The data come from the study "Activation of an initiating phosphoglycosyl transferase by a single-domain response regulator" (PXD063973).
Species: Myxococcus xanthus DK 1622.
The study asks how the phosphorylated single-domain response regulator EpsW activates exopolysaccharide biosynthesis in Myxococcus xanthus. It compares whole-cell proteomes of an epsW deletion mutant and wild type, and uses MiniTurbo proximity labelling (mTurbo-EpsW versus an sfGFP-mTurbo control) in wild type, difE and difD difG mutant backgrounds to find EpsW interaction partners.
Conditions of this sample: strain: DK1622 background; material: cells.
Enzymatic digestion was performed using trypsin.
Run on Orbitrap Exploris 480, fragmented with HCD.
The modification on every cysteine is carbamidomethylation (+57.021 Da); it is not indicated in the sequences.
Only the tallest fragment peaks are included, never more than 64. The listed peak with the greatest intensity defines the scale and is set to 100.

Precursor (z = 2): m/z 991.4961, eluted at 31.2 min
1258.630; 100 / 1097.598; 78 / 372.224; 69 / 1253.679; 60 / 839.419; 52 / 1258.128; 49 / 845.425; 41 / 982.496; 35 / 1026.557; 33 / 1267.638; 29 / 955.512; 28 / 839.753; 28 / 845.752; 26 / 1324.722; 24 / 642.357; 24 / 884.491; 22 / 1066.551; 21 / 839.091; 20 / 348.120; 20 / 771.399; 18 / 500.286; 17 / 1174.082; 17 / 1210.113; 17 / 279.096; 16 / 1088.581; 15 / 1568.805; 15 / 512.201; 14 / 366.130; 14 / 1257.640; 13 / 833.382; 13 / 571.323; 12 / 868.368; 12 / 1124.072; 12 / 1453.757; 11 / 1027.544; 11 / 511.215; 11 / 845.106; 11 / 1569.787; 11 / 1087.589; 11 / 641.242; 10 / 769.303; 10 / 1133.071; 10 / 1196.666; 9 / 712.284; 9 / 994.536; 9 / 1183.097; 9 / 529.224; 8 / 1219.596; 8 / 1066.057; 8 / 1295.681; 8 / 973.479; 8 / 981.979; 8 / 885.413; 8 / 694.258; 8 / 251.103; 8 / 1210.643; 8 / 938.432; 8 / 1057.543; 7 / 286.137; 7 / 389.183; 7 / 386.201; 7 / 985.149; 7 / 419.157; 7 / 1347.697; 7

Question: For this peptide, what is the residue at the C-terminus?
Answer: K (lysine).

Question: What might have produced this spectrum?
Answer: QDGLDEAGVAAALEAAGAPAGK [0.99]

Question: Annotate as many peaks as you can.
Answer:
- 1097.598: y13
- 372.224: y4
- 1253.679: y15
- 982.496: precursor-H2O^2
- 1026.557: y12
- 955.512: y11
- 1324.722: y16
- 642.357: y8
- 884.491: y10
- 771.399: y9
- 500.286: y6
- 1568.805: y18
- 512.201: b5-NH3
- 571.323: y7
- 868.368: b9-NH3
- 1453.757: y17
- 511.215: b5-H2O
- 641.242: b6-NH3
- 769.303: b8-NH3
- 1196.666: y14
- 712.284: b7-NH3
- 529.224: b5
- 938.432: b10-H2O
- 286.137: internal DGL

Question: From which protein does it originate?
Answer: ATP-dependent helicase, DEAD/DEAH-box family (dedA, Q1D015), residues 743 to 764.

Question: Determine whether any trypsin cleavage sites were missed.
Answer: None present.

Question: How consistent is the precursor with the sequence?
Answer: The calculated m/z comes out at 991.4949, for an error of +1.2 ppm.

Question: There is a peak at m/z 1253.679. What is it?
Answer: m/z 1253.679: y15, the last 15 residues (GVAAALEAAGAPAGK), charge 1+.